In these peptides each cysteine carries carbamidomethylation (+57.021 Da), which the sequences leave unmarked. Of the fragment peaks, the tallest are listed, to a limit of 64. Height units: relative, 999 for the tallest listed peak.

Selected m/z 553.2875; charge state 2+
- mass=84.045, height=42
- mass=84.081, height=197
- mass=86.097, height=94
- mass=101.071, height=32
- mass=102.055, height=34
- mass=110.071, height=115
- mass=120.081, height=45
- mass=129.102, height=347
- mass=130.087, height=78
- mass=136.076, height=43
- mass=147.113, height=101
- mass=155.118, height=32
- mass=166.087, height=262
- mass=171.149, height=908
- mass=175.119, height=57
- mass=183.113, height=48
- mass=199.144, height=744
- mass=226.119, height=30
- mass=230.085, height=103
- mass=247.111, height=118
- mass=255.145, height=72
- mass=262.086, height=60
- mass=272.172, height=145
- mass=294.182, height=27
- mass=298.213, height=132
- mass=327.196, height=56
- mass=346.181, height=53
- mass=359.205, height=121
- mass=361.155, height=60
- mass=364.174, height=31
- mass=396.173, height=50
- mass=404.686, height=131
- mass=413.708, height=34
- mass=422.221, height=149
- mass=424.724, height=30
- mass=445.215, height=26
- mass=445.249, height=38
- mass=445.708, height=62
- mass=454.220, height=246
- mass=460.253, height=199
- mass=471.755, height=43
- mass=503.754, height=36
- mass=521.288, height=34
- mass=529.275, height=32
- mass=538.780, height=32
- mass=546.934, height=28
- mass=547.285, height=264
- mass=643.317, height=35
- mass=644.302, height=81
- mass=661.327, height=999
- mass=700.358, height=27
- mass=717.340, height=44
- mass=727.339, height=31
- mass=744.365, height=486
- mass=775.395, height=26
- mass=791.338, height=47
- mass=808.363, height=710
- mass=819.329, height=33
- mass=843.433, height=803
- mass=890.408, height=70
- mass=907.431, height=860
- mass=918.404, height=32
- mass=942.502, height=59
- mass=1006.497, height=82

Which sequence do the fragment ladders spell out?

Neutral precursor mass: 1104.560 Da, from m/z 553.2875 at charge 2+.

y series, C-terminal end first, starting from the mass of water plus a proton (19.018):
y1 175.119: +156.101 = R
y2 272.172: +97.053 = P
y3 359.205: +87.033 = S
y4 460.253: +101.048 = T
y5 547.285: +87.032 = S
y6 661.327: +114.042 = N
y7 808.363: +147.036 = M(+15.99)
y8 907.431: +99.068 = V
y9 1006.497: +99.066 = V
From the final y ion to the whole peptide (MH+): 99.07 = V

b ladder (N-terminus first), start = proton (1.007):
b2 199.144: +198.137 = a mass that would fit V + V
b3 298.213: +99.069 = V
b4 445.249: +147.036 = M(+15.99)

The assignment is VVVM(ox)NSTSPR, and calculation gives its mass as 1104.560 Da.

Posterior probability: 99%
Explained peaks:
171.149  a2
175.119  y1
199.144  b2
247.111  internal VM(ox)
255.145  y2-NH3
262.086  internal M(ox)N
272.172  y2
298.213  b3
346.181  internal VVM(ox)
359.205  y3
361.155  internal VM(ox)N
396.173  y7-NH3^2+
404.686  y7^2+
422.221  y8-CH4SO^2+
445.215  y8-H2O^2+
445.249  b4
445.708  y8-NH3^2+
454.220  y8^2+
460.253  y4
471.755  y9-CH4SO^2+
503.754  y9^2+
521.288  parent-CH4SO^2+
529.275  y5-H2O
547.285  y5
643.317  y6-H2O
644.302  y6-NH3
661.327  y6
744.365  y7-CH4SO
791.338  y7-NH3
808.363  y7
843.433  y8-CH4SO
890.408  y8-NH3
907.431  y8
942.502  y9-CH4SO
1006.497  y9